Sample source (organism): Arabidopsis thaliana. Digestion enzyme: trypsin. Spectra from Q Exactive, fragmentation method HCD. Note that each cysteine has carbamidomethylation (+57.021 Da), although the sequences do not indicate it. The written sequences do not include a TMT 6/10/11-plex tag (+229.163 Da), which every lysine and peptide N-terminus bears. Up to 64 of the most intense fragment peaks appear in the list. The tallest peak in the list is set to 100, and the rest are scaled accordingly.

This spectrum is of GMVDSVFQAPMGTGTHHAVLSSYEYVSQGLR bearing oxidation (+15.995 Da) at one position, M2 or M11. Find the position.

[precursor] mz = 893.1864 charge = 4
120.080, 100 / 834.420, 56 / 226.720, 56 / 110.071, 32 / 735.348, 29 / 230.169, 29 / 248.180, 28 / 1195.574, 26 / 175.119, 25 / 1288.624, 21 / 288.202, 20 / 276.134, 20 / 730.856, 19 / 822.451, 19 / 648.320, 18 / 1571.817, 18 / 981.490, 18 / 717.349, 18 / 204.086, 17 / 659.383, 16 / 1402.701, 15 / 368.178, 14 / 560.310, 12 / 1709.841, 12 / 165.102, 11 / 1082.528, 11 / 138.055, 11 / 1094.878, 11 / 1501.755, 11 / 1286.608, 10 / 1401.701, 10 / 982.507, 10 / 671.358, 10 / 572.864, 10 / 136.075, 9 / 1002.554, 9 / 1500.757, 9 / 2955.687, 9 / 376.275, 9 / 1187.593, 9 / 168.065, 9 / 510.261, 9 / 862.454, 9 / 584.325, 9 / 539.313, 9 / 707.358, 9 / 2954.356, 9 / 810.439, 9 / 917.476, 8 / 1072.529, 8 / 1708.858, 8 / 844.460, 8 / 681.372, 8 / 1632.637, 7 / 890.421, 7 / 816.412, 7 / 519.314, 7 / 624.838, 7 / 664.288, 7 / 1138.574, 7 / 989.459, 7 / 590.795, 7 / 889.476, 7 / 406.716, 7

Placement on M2 fits b5 at 735.348, b6 at 834.420 and y22^2 at 1195.574; placement on M11 does not. The site turns out to be M2: GM[Oxidation]VDSVFQAPMGTGTHHAVLSSYEYVSQGLR.

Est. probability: 0.99
Peak annotations: Imm-H (110.07), Imm-F (120.08), Imm-Y (136.08), y1 (175.12), whole tag (230.17), internal FQ (276.13), y2 (288.20), y5 (560.31), b4-CH4SO (584.33), b4 (648.32), y6 (659.38), b5-CH4SO (671.36), a5 (707.36), b5-H2O (717.35), b5 (735.35), b6-H2O (816.41), y7 (822.45), b6 (834.42), b7 (981.49), b7 iso1 (982.51), y20-H2O^2 (1072.53), y22^2 (1195.57), y24-NH3^2 (1286.61), y11 (1288.62), y12 (1401.70), y12 iso1 (1402.70), y13 (1500.76), y13 iso1 (1501.76), y14 (1571.82), y15 (1708.86), y15 iso1 (1709.84)